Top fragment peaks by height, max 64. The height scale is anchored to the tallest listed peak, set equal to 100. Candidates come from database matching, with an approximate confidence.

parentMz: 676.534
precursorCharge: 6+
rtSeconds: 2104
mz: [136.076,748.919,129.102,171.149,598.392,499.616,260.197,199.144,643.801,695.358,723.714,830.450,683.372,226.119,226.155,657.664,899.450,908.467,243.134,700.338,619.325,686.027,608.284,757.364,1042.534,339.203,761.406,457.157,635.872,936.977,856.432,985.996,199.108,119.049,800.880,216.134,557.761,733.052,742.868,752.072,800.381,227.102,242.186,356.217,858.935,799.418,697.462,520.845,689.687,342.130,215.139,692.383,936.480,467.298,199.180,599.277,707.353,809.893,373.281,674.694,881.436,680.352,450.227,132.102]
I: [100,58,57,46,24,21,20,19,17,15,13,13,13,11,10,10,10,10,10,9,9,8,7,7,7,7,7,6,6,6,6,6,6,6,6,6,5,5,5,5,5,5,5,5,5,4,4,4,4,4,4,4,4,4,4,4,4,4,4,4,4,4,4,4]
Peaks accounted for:
132.102 → y1 +L
260.197 → y2 +K
373.281 → y3 +I
598.392 → y5 +PQ
697.462 → y6 +V
520.845 → y9++ +SKK
635.872 → y11++ +DD
748.919 → y13++ +PE
499.616 → y13+++
830.450 → y14++ +Y
199.144 → b2 +VV
707.353 → b13++
742.868 → b14++ +A
799.418 → b15++ +I
856.432 → b16++ +N
723.714 → b20+++
761.406 → b21+++ +I
242.186 → y2-H2O
171.149 → a2
199.108 → internal PE-CO
215.139 → internal LE-CO
216.134 → internal SK
226.119 → internal PQ
226.155 → internal PK
227.102 → internal PE
243.134 → internal LE
339.203 → internal PQI
342.130 → internal PED
356.217 → internal LEI
457.157 → internal PEDD
467.298 → internal PQIK
136.076 → Imm-Y
Ranking:
* VVPKEESDRSANTAINSKLEIIYPEDDSKKVPQIKL (90%)
Modifications: none
Elemental formula: C178H297N47O60
Intensity explained: 62%
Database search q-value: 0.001
Observed mass: 4053.160 Da

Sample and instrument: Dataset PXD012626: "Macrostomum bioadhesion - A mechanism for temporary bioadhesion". The sample originates from Macrostomum lignano. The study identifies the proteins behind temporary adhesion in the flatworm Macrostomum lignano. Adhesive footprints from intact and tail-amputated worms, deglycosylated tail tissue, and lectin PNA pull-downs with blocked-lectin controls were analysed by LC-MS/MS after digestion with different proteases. Conditions of this sample: strain: DV1; material: adhesive footprints. Cleavage enzyme: chymotrypsin. Fragmentation: HCD; instrument: Q Exactive.